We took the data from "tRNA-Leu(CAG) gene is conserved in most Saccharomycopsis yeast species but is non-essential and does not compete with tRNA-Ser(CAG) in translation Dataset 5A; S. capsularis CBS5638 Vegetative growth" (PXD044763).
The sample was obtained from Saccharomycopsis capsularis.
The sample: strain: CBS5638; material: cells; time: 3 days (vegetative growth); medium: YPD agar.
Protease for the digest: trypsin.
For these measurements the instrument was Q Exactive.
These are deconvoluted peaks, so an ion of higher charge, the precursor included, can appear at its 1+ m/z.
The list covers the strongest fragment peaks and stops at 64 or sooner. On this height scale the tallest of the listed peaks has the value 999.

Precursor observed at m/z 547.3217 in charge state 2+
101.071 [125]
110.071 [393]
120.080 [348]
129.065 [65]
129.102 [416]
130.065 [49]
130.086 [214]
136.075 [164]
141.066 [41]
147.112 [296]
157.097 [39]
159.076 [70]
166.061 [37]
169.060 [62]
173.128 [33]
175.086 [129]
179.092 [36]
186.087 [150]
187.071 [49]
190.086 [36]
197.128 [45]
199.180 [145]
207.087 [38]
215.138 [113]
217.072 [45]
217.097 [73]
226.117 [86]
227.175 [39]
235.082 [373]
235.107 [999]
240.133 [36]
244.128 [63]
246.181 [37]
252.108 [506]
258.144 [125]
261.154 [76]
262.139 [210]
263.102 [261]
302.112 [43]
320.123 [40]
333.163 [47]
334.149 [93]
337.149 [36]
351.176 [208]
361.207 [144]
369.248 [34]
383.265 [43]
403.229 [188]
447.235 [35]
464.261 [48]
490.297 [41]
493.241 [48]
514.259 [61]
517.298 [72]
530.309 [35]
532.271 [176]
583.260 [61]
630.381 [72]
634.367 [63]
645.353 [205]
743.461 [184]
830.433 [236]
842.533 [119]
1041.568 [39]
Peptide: NHVLLGVVDK
Confidence: very high
Formula: C49H84N14O14 | Monoisotopic mass: 1092.6291 Da | Backbone bonds with an ion: 9 of 9 | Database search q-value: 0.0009 | Observed mass: 1092.629 Da | Residues whose order the peaks leave open: none
Fragment ions: 110.071: imm(H); 129.102: y1-H2O; 130.086: y1-NH3; 147.112: y1; 235.082: b2-NH3; 244.128: y2-H2O; 252.108: b2; 262.139: y2; 333.163: b3-H2O; 334.149: b3-NH3; 351.176: b3; 361.207: y3; 369.248: int. LGVV; 383.265: int. VLLG; 447.235: b4-NH3; 464.261: b4; 490.297: y9²⁺; 517.298: y5; 630.381: y6; 634.367: b6; 743.461: y7; 842.533: y8